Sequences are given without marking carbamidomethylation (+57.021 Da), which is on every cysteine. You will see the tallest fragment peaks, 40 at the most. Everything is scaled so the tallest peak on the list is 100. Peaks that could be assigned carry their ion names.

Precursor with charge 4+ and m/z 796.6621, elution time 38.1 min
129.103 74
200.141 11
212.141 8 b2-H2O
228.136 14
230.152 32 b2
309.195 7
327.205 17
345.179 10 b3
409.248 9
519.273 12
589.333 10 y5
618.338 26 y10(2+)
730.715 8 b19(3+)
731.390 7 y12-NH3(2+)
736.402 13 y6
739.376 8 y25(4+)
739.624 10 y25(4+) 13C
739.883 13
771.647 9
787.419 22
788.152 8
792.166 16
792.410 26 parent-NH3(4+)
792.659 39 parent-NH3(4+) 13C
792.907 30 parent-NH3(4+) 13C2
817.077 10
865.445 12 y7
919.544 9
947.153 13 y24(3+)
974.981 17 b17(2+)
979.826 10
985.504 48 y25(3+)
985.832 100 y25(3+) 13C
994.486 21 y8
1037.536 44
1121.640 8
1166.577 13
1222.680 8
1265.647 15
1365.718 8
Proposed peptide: TKN(+0.98)GSKDKEKDSEKEKDLKEEFTEALR - very likely, 90%
PTMs: deamidation on N3
Molecular formula: C134H223N37O52
Source protein: Tripeptidyl-peptidase 2 (TPP2, P29144)
Observed mass: 3182.619 Da
Residues whose order the peaks leave open: T1-K2, G4-D17, L18-K19, T23-R27

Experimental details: Sample origin: Homo sapiens. Sample conditions: extract: whole proteome; method: triplex SILAC (light/medium/heavy), basic reversed-phase fractionation, Q Exactive; silac mix: light DMSO, medium lenalidomide 1 uM, heavy lenalidomide 10 uM; fraction: 17. Enzyme: trypsin. The data were collected using HCD fragmentation.